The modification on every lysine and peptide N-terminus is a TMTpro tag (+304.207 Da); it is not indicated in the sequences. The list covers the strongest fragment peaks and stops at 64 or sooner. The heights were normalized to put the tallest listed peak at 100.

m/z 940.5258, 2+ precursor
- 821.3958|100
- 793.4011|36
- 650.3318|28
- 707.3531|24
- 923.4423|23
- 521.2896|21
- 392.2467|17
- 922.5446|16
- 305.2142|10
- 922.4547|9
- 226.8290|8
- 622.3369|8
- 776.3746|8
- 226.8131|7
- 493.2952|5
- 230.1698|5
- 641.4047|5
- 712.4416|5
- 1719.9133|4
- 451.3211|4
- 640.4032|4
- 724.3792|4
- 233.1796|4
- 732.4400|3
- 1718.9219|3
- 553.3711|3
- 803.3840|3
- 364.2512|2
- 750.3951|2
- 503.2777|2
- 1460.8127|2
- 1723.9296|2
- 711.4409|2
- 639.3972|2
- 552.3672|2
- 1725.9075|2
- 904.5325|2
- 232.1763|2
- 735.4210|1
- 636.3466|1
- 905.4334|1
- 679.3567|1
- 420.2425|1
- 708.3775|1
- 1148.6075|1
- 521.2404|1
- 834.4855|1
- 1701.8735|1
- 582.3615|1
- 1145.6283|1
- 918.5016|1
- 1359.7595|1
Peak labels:
305.2142: tag ion
392.2467: a1
420.2425: b1
493.2952: a2
503.2777: b2-H2O
521.2896: b2
622.3369: b3
732.4400: y6
735.4210: b4
834.4855: b5
918.5016: y8
1145.6283: y10
1148.6075: b8
1359.7595: y12
1460.8127: y13
Likeliest peptide: DTTIVQADFTLPVR
Estimated confidence: 0.99
Modified residues: only the fixed ones
Calculated mass: 1879.0376 Da
Share of listed intensity explained: 19%
Bond coverage: 7 of 13
Source protein: HTTM domain-containing protein (Bd2874, Q6MJA7)
Position in protein: 349-362
Order not fixed by the main ion series: A7-D8, F9-R14

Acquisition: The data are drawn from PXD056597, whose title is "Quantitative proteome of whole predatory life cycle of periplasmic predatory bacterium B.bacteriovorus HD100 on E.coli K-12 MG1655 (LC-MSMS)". The origin of the sample is Bdellovibrio bacteriovorus HD100. Digestion enzyme: trypsin. Source instrument: Orbitrap Fusion Lumos.